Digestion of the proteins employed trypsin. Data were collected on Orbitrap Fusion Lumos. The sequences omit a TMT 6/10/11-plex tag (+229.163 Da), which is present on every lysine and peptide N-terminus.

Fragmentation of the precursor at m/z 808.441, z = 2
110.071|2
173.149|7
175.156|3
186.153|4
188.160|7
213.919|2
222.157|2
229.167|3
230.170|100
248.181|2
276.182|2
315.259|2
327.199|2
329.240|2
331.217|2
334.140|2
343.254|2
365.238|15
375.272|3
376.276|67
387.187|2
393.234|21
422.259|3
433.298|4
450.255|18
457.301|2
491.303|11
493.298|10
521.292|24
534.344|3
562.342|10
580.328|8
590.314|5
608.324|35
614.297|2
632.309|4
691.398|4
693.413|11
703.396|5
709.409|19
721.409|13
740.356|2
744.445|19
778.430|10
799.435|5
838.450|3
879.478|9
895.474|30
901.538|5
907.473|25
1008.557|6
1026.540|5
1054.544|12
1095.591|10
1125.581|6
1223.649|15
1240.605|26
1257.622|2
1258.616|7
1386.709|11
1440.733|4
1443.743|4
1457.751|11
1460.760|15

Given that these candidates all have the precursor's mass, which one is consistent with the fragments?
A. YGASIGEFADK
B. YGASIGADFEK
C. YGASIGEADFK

It is A, YGASIGEFADK. Ion types: b and y; matched: 19 for A, 13 for B and 15 for C.

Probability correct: 99%
Fragment annotation:
m/z 230.170: cleaved tag
m/z 376.276: y(1)
m/z 608.324: b(4)
m/z 895.474: y(6)
m/z 1240.605: b(10)
m/z 907.473: b(7)
m/z 521.292: b(3)
m/z 393.234: b(1)
m/z 709.409: y(4)
m/z 450.255: b(2)
m/z 1223.649: y(10)
m/z 365.238: a(1)
m/z 721.409: b(5)
m/z 1054.544: b(8)
m/z 693.413: a(5)
m/z 491.303: y(2)
m/z 562.342: y(3)
m/z 778.430: b(6)
m/z 1095.591: y(8)
m/z 493.298: a(3)
m/z 879.478: a(7)
m/z 580.328: a(4)
m/z 1125.581: b(9)
m/z 1008.557: y(7)
m/z 799.435: precursor-H2O++
m/z 590.314: b(4)-H2O
m/z 1026.540: a(8)
m/z 703.396: b(5)-H2O
m/z 691.398: y(4)-H2O
m/z 422.259: a(2)
m/z 838.450: y(5)
m/z 334.140: internal GEF
m/z 387.187: internal SIGE